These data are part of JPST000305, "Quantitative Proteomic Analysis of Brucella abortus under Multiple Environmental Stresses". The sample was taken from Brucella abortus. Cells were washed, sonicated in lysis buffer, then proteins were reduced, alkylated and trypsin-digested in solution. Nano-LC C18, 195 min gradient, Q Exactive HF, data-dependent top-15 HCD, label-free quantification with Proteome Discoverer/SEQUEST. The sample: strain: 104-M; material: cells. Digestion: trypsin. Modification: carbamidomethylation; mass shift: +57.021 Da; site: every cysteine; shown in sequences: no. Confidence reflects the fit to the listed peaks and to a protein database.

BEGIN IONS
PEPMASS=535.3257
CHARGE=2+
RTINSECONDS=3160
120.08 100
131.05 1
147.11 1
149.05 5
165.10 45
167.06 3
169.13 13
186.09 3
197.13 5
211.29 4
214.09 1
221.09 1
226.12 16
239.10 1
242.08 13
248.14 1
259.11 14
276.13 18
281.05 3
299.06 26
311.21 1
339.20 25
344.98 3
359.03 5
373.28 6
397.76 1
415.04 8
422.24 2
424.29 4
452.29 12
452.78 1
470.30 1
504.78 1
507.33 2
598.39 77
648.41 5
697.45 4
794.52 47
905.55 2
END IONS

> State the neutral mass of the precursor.
The expression (m/z − 1.00728) × 2 evaluates to 1068.637 Da.

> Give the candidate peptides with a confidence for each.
{"FQPVPQLLK": 0.99}

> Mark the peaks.
imm(F)	120.08
y1+	147.11
int PV-CO	169.13
int PV	197.13
int QP	226.12
a2+	248.14
b2-NH3+	259.11
b2+	276.13
int PQL	339.20
y3+	373.28
y7++	397.76
int QPVP	422.24
int PQLL	452.29
y5+	598.39
int PVPQLL	648.41
y6+	697.45
y7+	794.52
y8-NH3+	905.55

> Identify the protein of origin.
Phosphoglucosamine mutase (glmM, Q57BJ0), residues 369 to 377.